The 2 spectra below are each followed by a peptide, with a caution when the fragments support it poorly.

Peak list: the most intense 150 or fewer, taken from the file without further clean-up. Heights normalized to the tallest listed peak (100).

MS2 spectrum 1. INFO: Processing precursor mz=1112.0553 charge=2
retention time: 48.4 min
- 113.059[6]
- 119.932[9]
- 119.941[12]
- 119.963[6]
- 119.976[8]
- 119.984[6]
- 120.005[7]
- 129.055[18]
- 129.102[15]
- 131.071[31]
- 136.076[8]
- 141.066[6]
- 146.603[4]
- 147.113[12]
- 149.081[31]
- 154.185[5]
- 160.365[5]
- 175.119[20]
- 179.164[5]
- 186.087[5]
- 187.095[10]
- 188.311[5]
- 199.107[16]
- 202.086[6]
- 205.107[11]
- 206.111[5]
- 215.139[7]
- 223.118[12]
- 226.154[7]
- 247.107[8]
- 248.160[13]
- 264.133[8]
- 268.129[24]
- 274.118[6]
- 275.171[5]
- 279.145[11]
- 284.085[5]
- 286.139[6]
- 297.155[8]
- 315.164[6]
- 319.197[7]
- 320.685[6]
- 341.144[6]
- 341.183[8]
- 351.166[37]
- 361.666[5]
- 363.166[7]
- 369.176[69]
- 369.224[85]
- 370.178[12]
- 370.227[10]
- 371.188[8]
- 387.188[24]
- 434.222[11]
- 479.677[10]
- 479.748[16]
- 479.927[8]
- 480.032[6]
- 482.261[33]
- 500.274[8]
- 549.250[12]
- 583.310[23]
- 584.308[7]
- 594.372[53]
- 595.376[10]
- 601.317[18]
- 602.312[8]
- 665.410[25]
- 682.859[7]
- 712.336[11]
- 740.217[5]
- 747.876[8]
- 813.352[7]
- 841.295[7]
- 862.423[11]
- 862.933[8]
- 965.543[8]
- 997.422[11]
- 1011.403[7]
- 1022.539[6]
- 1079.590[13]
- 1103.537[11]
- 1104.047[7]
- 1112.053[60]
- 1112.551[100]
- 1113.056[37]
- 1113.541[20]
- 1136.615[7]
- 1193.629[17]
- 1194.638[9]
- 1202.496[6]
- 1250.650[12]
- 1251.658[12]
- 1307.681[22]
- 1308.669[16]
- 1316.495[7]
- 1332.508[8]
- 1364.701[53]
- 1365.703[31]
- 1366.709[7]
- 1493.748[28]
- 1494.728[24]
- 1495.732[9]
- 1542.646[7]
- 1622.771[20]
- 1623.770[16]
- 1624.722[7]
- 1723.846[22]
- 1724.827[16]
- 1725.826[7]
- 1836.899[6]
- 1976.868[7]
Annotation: y1 +R 175.119, y3 +PP 369.224, y5 +PK 594.372, y6 +A 665.410, y10 965.543, y12 +GG 1079.590, y13 +G 1136.615, y14 +G 1193.629, y15 +G 1250.650, y16 +G 1307.681, y17 +G 1364.701, y17(2+) 682.859, y18 +E 1493.748, y19 +E 1622.771, y20 +T 1723.846, y20(2+) 862.423, y21 +L 1836.899, b2 +[Formyl]-VA 199.107, b3 +S 286.139, b4 +T 387.188, b5 +L 500.274, b6 +T 601.317, b3-H2O 268.129, b4-H2O 369.176, b5-H2O 482.261, b6-H2O 583.310, parent-NH3(2+) 1103.537, parent(2+) 1112.053, internal TL 215.139, internal PK 226.154, internal GSVA 315.164, b4-H2O iso1 370.178, y3 iso1 370.227, b6-H2O iso1 584.308, y5 iso1 595.376, parent-NH3(2+) iso1 1104.047, parent(2+) iso1 1112.551, parent(2+) iso2 1113.056, y14 iso1 1194.638, y15 iso1 1251.658, y17 iso1 1365.703, y17 iso2 1366.709, y19 iso1 1623.770
Proposed sequence: [Formyl]-VASTLTEEGGGGGGGGGSVAPKPPR
P(correct): 0.90
Also possible: n/a
Error: +1.5 ppm
Share of listed intensity explained: 59%
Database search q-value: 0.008
Protein match: Zinc finger protein 384 (ZNF384, Q8TF68)

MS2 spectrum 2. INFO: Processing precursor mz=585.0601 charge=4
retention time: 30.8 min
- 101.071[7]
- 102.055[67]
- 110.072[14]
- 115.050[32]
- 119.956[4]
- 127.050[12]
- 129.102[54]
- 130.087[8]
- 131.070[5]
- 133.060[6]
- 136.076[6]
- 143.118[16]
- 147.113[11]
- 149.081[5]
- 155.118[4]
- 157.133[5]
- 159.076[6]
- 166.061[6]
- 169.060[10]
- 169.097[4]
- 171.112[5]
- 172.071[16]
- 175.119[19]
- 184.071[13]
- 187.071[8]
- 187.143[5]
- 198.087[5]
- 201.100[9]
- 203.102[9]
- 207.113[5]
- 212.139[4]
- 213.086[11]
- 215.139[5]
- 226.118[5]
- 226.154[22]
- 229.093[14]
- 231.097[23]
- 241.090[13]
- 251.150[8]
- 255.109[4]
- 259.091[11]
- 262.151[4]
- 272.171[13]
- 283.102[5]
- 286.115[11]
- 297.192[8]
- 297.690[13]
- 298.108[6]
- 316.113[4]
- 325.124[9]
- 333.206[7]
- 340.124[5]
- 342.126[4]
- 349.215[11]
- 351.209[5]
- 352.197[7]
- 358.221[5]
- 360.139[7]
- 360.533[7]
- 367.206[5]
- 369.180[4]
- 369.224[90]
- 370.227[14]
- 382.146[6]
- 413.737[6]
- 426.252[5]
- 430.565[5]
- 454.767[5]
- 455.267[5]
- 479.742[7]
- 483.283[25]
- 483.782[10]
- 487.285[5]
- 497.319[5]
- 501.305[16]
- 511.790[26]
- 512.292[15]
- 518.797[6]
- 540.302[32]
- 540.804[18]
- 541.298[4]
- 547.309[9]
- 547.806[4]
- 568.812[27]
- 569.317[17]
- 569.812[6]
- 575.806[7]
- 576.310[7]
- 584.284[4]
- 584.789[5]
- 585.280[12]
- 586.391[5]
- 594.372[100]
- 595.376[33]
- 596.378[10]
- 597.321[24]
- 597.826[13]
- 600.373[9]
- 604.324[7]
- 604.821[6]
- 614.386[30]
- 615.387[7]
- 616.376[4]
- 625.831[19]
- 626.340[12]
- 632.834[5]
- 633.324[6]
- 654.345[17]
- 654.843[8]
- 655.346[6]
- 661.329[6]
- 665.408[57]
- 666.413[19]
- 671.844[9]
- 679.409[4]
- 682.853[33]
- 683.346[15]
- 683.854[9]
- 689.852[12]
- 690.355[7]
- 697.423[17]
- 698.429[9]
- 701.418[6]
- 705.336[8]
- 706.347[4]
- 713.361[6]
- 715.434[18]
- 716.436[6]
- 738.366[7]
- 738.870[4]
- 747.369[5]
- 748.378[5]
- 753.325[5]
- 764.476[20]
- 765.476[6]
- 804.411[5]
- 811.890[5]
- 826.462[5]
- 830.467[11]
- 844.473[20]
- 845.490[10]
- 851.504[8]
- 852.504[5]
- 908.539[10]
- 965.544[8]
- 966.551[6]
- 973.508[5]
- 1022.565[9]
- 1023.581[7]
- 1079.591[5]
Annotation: y1 +R 175.119, y2 +P 272.171, y3 +P 369.224, y4 +K 497.319, y5 +P 594.372, y5(2+) 297.690, y6 +A 665.408, y6(2+) 333.206, y7 +V 764.476, y8 +S 851.504, y8(2+) 426.252, y9 +G 908.539, y9(2+) 454.767, y10 +G 965.544, y10(2+) 483.283, y11 +G 1022.565, y11(2+) 511.790, y12 +G 1079.591, y12(2+) 540.302, y12(3+) 360.533, y13(2+) +G 568.812, y14(2+) +G 597.321, y15(2+) +G 625.831, y16(2+) +G 654.345, y17(2+) +G 682.853, y18(2+) +E 747.369, y19(2+) +E 811.890, b5 501.305, b5(2+) 251.150, b6 +L 614.386, b7 +T 715.434, b7(2+) 358.221, b8 +E 844.473, b9 +E 973.508, y3-NH3 352.197, y18-H2O(2+) 738.366, b7-H2O 697.423, b7-H2O(2+) 349.215, b8-H2O 826.462, b8-H2O(2+) 413.737, a6 586.391, internal GG 115.050, internal VA-CO 143.118, internal AS 159.076, internal EG-H2O 169.060, internal AP 169.097, internal VA 171.112, internal GGG 172.071, internal EG 187.071, internal TL-CO 187.143, internal TE-CO 203.102, internal TE-H2O 213.086, internal TL 215.139, internal PK 226.154, internal GGGG 229.093, internal TE 231.097, internal EE 259.091, internal APK 297.192, internal EEG 316.113, internal TEE-H2O 342.126, internal TEE 360.139, immonium E 102.055, y3 iso1 370.227, y9(2+) iso1 455.267, y10(2+) iso1 483.782, y11(2+) iso1 512.292, y12(2+) iso1 540.804, y13(2+) iso1 569.317, y5 iso1 595.376, y5 iso2 596.378, y14(2+) iso1 597.826, b6 iso1 615.387, y16(2+) iso1 654.843, y16(2+) iso2 655.346, y6 iso1 666.413, b7-H2O iso1 698.429, b7 iso1 716.436, y18-H2O(2+) iso1 738.870, y7 iso1 765.476, y8 iso1 852.504, y10 iso1 966.551
Proposed sequence: K[Methyl]VASTLTEEGGGGGGGGGSVAPKPPR
P(correct): 0.70
Also possible: n/a

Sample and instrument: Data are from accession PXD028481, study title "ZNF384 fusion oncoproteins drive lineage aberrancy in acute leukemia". The sample material stems from Homo sapiens. Sample details: extract: RIME chromatin immunoprecipitation. The proteins underwent trypsin digestion. Instrument = Q Exactive; fragmentation = HCD.